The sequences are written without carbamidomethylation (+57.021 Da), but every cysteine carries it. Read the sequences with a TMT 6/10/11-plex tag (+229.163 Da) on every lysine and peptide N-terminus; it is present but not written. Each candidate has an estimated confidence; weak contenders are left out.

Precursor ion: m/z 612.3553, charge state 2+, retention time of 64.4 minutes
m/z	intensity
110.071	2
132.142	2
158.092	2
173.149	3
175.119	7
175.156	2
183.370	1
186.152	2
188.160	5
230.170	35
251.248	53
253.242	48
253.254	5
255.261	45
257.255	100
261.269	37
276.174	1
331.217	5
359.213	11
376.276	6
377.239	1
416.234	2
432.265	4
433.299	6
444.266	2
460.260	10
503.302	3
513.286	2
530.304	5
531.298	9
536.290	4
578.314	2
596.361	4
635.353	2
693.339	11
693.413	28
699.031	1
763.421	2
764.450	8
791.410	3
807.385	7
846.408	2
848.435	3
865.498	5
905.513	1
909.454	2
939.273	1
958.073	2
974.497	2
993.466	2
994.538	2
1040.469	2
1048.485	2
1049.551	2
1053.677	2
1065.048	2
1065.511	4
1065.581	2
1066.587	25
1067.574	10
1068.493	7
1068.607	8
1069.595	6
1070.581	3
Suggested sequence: ETAPYGK [very strong, 99%]
Modified residues: only the fixed ones
Molecular formula: C50[13C]8H92N10[15N]2O16
Theoretical neutral mass: 1222.6963 Da
Share of listed intensity explained: 25%
Cleavages seen: 6 of 6
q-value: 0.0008
From protein: Transglutaminase 1 (MGAL_10B060220, A0A8B6CHR3)
Location: 10-16
Protein's organism: Mytilus galloprovincialis
Observed mass: 1222.696 Da
Stretches of unproven order: none
Peak assignments:
  230.170 intact tag
  693.413 y4
  359.213 b1
  460.260 b2
  531.298 b3
  764.450 y5
  376.276 y1
  433.299 y2
  331.217 a1
  865.498 y6
  596.361 y3
  432.265 a2
  503.302 a3
  791.410 b5
  848.435 b6
  763.421 a5
  513.286 b3-H2O
Likely interfering peptide: FSNDNIQR, charge 2, m/z 611.82; its peaks: y1 175.119, y4 530.304, b3 578.314, b4 693.339, b5 807.385, y7 846.408

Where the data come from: Source species: Mytilus galloprovincialis. Experimental condition: run type: fraction series; material: gills; mixed conditions: control, solvent control (acetone) and TDCPP 10 µg/L at 7 and 28 days; extract: high pH reversed-phase peptide fraction; fraction: fraction 3. Cleavage enzyme: trypsin. MS instrument: LTQ Orbitrap Elite.